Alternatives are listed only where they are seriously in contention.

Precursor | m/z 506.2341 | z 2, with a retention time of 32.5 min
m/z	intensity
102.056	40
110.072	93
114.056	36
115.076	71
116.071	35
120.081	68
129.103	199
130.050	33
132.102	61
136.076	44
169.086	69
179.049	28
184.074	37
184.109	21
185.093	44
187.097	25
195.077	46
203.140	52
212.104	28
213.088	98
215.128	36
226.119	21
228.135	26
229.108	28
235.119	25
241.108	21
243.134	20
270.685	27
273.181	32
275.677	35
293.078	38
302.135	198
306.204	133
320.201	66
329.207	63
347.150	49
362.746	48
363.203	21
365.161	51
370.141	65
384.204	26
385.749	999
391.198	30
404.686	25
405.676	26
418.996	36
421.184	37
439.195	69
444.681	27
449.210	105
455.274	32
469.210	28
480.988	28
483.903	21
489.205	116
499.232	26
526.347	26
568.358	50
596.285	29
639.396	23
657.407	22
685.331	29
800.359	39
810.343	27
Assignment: NPDFVHPDA
Confidence: confident
Theoretical neutral mass: 1010.4458 Da; Mass error: +7.8 ppm; Bonds covered: 5 of 8; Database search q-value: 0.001; Taxon: Mus musculus; Stretches of unproven order: F4-V5, P7-A9
Ion assignments:
- immonium H, 110.072
- immonium F, 120.081
- a2+, 184.109
- b2-NH3+, 195.077
- b2+, 212.104
- y3+, 302.135
- b6-NH3++, 347.150
- y4-H2O+, 421.184
- y4+, 439.195
- y8++, 449.210
- y6+, 685.331
- y7+, 800.359

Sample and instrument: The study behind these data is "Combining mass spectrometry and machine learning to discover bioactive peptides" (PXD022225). Sample organism: Mus musculus. The peptides were not produced by a protease digestion step. Note that fragmentation was by HCD.